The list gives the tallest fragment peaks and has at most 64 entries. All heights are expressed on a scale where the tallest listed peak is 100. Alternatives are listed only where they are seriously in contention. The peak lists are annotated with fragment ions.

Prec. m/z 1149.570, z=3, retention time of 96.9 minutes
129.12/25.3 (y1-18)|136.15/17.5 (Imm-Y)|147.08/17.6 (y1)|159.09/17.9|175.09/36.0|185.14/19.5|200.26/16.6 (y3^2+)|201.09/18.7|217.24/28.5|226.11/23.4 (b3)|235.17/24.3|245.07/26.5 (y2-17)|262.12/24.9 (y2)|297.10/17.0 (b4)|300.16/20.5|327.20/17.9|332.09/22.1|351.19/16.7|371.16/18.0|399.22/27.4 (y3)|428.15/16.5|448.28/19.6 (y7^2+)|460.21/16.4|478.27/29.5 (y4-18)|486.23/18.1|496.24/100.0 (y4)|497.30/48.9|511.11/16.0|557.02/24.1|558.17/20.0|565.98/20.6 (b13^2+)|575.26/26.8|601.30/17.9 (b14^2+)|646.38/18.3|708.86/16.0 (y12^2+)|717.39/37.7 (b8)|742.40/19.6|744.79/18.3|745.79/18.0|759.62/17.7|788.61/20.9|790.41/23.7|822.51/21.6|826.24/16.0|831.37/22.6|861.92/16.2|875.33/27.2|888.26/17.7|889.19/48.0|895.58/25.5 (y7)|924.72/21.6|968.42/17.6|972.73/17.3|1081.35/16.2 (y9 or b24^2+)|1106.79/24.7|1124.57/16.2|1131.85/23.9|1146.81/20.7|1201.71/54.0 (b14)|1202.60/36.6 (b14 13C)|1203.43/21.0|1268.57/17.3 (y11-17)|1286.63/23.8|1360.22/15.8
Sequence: APGALGLHAALTGAPFSGADAIAMGFADHYVPHDK
Chance of being right: 0.99
PTMs: none; Cleavages seen: 11 of 34; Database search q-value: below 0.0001; Residues whose order the peaks leave open: A1-G3, L5-H8, A9-G13, P15-A23, M24-D28, H29-V31

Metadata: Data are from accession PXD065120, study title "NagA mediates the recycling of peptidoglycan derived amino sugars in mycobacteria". Sample species: Mycolicibacterium smegmatis. Sample details: material: whole cells; medium: Middlebrook 7H9; time: mid-exponential phase (OD600 0.8); genotype: wild type. Enzyme: trypsin. The data come from Orbitrap Fusion. Fragment m/z values are accurate only to about 0.5.